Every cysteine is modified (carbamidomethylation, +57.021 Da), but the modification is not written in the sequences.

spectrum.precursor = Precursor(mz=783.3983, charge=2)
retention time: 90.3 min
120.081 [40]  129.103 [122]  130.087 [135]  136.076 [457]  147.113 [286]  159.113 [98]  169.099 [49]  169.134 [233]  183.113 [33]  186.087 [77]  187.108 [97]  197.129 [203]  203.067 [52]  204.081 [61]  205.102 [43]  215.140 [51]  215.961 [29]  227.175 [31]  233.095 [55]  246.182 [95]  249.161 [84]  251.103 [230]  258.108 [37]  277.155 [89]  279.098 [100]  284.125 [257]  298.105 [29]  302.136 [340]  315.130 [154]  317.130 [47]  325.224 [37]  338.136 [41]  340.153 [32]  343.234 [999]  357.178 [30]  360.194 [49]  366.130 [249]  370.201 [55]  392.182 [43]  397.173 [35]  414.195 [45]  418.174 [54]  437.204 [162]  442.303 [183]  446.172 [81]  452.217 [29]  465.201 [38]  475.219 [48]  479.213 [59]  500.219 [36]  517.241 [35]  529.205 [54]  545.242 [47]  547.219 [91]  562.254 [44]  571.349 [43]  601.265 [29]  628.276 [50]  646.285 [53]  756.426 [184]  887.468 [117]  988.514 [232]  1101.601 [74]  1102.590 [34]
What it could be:
1) VSDYLTMGQEVPVK 99%
Calculated mass: 1564.7807 Da
Precursor error: +0.9 ppm
Explained intensity: 86%
Bond coverage: 11 of 13
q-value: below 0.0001
Protein: Polyribonucleotide nucleotidyltransferase (pnp, B4F2C3)
Neutral mass: 1564.782 Da
Assigned peaks:
129.103 y1-18
130.087 y1-17
136.076 imm Y
147.113 y1
159.113 a2
169.099 b2-18
169.134 VP-28 internal
186.087 GQ internal
187.108 b2
197.129 VP internal
203.067 SD internal
205.102 TM-28 internal
215.140 LT internal
233.095 TM internal
246.182 y2
249.161 YL-28 internal
251.103 DY-28 internal
258.108 QE internal
277.155 YL internal
279.098 DY internal
284.125 b3-18
302.136 b3
315.130 GQE internal
317.130 MGQ internal
325.224 y3-18
343.234 y3
357.178 QEV internal
366.130 SDY internal
370.201 y7-17^2
392.182 DYL internal
418.174 TMGQ internal
437.204 a4
442.303 y4
446.172 MGQE internal
465.201 b4
479.213 SDYL internal
571.349 y5
756.426 y7
887.468 y8
988.514 y9
1101.601 y10

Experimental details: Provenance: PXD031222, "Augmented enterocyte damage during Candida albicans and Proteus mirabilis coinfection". Species in the dataset: Candida albicans and Proteus mirabilis HI4320. Experimental condition: strain: HI4320; medium: KBM cell culture medium; treatment: none (unconditioned medium); time: 5 h. The proteins had been digested by trypsin. Mass spectrometer used: Q Exactive HF.